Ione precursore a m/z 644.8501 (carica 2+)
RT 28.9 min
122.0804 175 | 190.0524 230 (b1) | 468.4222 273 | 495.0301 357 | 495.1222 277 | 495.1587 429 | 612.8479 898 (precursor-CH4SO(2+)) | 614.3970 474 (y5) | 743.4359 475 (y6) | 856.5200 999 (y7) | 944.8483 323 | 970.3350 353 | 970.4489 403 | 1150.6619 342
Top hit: (ac)-M(ox)DKLENLLVR (prob. 90%)
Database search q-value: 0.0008
Protein: Adenylyl cyclase-associated protein (SS50377_16683, V6LGF7)
Location: 1-10
Stretches of unproven order: D2-K3, N6-R10

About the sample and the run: organism=Spironucleus salmonicida. Digested with trypsin. MS used: Orbitrap Fusion Lumos.